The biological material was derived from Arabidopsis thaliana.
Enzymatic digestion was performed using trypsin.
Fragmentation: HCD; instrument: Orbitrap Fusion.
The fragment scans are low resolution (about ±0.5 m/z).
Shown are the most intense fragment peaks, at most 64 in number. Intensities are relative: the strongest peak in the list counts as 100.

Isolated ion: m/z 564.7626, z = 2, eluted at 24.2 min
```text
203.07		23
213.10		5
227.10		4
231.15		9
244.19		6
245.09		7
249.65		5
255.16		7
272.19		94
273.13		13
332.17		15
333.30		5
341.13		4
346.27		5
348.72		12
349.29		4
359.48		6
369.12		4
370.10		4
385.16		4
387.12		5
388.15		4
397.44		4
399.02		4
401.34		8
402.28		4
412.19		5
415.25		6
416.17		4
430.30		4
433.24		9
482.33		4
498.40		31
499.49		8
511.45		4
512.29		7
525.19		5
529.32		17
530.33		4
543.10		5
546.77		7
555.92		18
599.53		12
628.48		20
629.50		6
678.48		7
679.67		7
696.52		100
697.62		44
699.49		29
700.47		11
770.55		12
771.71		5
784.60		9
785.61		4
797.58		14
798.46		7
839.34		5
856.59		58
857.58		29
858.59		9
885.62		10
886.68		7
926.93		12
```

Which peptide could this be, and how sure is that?
SDETPTPEPR, 0.99

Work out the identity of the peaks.
b2+ at 203.07, y2+ at 272.19, b3+ at 332.17, y6++ at 348.72, y3+ at 401.34, b4-H2O+ at 415.25, b4+ at 433.24, y4+ at 498.40, y4+ iso1 at 499.49, b5-H2O+ at 512.29, prec-H2O++ at 555.92, y5+ at 599.53, y6-H2O+ at 678.48, y6+ at 696.52, y6+ iso1 at 697.62, y7+ at 797.58, y7+ iso1 at 798.46

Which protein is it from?
DExH-box ATP-dependent RNA helicase DExH10 (HEN2, Q9ZVW2), residues 24 to 33 (shared; other genes: 1).

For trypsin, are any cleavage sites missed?
The peptide contains none.

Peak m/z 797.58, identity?
The identity of the m/z 797.58 peak is y7+: the last 7 residues (TPTPEPR), charge 1+.